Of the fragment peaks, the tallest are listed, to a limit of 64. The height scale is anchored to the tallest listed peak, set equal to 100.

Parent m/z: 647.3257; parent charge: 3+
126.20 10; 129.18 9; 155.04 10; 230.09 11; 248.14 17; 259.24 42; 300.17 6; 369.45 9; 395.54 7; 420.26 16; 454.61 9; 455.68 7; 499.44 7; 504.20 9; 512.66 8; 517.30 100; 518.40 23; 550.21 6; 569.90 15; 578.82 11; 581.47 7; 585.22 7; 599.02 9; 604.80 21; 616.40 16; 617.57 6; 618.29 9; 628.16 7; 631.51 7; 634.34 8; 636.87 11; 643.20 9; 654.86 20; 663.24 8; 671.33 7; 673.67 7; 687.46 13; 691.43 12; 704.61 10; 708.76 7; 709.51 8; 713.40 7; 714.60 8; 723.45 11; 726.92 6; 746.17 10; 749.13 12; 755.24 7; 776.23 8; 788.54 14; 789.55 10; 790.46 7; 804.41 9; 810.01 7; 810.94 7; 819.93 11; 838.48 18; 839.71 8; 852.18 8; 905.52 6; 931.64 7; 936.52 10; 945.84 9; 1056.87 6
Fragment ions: y4 at 420.26, y5 +P at 517.30, y5 2+ at 259.24, y6 +V at 616.40, y7 +A at 687.46, y8 +T at 788.54, y12 2+ at 604.80, b3 +VRL at 369.45, b8 at 936.52, b7-H3PO4 at 691.43, b8-H3PO4 at 838.48, b12 2+ or b13-H3PO4 2+ at 663.24, y5 iso1 at 518.40, y6 iso1 at 617.57
Possible peptides:
1. VRLPS(+79.97)VGFSETAVPGSTR, probable
Calculated mass: 1938.9564 Da
Explained intensity: 41%
Protein: Periaxin (Prx, O55103)
Organism: Mus musculus
Residues the ladder does not order: V1-L3, P4-V6, G7-F8, S9-E10, G15-R18

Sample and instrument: Origin (species): Mus musculus. Conditions of this sample: strain: C57BL/6J; material: sciatic nerve myelin fraction (pooled nerves); extract: myelin isolated by sucrose gradient ultracentrifugation. The peptides come from proteins digested with trypsin. The instrument in this experiment was Orbitrap Fusion Lumos; ions were fragmented by HCD. Fragment tolerance: 0.5 m/z.